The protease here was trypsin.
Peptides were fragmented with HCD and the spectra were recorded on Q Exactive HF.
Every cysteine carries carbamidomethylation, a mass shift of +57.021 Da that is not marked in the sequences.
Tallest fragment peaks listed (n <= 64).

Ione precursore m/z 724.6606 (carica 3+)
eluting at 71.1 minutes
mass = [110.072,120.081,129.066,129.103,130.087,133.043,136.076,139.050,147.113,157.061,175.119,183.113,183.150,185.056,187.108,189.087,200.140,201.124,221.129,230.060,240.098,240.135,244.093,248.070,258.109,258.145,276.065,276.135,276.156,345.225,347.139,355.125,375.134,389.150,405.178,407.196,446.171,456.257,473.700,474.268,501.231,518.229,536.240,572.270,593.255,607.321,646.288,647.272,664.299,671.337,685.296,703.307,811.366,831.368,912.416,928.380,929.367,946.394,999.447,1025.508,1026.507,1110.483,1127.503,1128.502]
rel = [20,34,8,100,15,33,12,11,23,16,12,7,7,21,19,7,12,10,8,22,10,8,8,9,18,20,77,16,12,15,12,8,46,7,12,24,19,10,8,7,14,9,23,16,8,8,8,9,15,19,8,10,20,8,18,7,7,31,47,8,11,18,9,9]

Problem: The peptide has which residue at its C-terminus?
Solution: Lysine, i.e. K.

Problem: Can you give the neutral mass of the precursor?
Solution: It comes to 2170.960 Da, via (m/z − 1.00728) × 3.

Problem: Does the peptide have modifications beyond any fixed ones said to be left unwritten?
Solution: No, none.

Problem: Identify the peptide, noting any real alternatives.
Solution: CDVAKEQDVQSTFQEMEK
How sure: high

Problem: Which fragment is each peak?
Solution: 120.08 (imm. F), 129.10 (y1-H2O), 130.09 (y1-NH3), 133.04 (a1), 147.11 (y1), 189.09 (int. ST), 200.14 (int. AK), 240.10 (int. EQ-H2O), 244.09 (int. QD), 248.07 (a2), 258.11 (int. EQ), 258.15 (y2-H2O), 276.07 (b2), 276.14 (int. FQ), 276.16 (y2), 347.14 (a3), 375.13 (b3), 389.15 (int. QEM), 405.18 (int. FQE), 407.20 (y3), 446.17 (b4), 473.70 (b8(2+)), 501.23 (int. KEQD), 518.23 (y4-H2O), 536.24 (y4), 646.29 (y5-H2O), 647.27 (y5-NH3), 664.30 (y5), 685.30 (b6-H2O), 703.31 (b6), 811.37 (y6), 831.37 (b7), 912.42 (y7), 928.38 (b8-H2O), 929.37 (b8-NH3), 946.39 (b8), 999.45 (y8), 1110.48 (y9-NH3), 1127.50 (y9), 1128.50 (y9 13C)

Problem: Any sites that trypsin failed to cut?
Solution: 1, on the C-terminal side of K5.

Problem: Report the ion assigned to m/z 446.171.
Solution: mz=446.171; ion=b4; description=the first 4 residues (CDVA), charge 1+